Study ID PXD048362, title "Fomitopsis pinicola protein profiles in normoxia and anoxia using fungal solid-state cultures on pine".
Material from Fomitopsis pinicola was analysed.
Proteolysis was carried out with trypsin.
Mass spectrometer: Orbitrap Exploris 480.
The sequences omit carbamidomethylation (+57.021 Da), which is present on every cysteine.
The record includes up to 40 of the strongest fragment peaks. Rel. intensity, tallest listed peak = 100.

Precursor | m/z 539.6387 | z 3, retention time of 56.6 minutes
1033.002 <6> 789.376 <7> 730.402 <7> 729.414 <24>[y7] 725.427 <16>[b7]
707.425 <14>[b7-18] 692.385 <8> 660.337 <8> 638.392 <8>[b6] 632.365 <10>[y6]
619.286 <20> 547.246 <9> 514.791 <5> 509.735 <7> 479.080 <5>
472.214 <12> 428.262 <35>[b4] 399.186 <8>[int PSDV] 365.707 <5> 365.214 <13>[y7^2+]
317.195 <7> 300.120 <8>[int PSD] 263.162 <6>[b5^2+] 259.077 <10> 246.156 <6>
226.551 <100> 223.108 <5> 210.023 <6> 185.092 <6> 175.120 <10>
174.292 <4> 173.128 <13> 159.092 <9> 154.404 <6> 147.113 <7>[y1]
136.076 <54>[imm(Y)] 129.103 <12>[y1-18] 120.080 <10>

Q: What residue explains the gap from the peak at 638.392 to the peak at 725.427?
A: Peak-to-peak difference 87.035; matches serine (S), residue mass 87.032.

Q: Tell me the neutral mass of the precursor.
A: Result 1615.894 Da; calc: (m/z − 1.00728) × 3.

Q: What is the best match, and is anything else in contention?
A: {"RGTLPISYPSDVLAK": 0.99}

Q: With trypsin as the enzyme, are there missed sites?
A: 1 missed, following R1.

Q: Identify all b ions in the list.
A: b4, b5, b6 and b7.

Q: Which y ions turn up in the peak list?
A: y1, y6 and y7.

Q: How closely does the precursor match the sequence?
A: A theoretical m/z of 539.6384 puts the error at +0.6 ppm.